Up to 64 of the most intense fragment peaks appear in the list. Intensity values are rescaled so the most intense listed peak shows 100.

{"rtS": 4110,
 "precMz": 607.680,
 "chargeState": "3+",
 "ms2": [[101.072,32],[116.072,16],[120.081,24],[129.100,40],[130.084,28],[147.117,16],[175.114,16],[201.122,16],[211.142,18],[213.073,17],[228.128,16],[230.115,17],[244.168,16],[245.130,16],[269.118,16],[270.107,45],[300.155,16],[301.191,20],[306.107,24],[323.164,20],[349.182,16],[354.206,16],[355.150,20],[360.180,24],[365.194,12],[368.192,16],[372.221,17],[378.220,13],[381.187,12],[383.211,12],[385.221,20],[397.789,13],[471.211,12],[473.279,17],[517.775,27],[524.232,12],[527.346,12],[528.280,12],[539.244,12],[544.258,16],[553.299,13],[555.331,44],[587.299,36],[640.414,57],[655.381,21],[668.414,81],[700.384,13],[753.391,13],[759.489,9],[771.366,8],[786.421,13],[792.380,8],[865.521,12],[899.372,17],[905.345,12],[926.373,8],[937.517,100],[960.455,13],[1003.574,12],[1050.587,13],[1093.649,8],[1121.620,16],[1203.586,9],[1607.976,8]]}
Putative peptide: RVEVALPGDLALGGTAGPK (prob. 0.99)
Molecular formula: C80H137N23O25
Theoretical neutral mass: 1820.0156 Da
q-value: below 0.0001
Protein match: Biotin-dependent acyl-coenzyme A carboxylase alpha3 subunit (Cgl0700, Q79VI2)
Location: 487-505
Species: Corynebacterium glutamicum
Neutral mass: 1820.018 Da
Assigned peaks: [(120.081, "b(2)-NH3++"), (130.084, "y(1)-NH3"), (147.117, "y(1)"), (230.115, "int GTA"), (244.168, "y(2)"), (300.155, "int EVA"), (301.191, "y(3)"), (368.192, "b(3)-NH3"), (372.221, "y(4)"), (385.221, "b(3)"), (473.279, "y(5)"), (555.331, "b(5)"), (640.414, "a(6)"), (668.414, "b(6)"), (937.517, "b(9)"), (1050.587, "b(10)"), (1093.649, "a(11)"), (1121.620, "b(11)")]

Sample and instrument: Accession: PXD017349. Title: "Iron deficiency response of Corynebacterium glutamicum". Organism: Corynebacterium glutamicum ATCC 13032. Cells disrupted by bead beating; soluble proteins digested in solution with trypsin; ultrafiltered through a 10 kDa filter; nanoLC-MS/MS shotgun (DDA) and SWATH-MS on a TripleTOF 6600. The sample: strain: ATCC 13032; genotype: wild type; material: cells; medium: glucose minimal medium; time: late exponential phase; treatment: regular iron; dose: 36 µM iron. Protease: trypsin. Measurements were performed with TripleTOF 6600 as the instrument.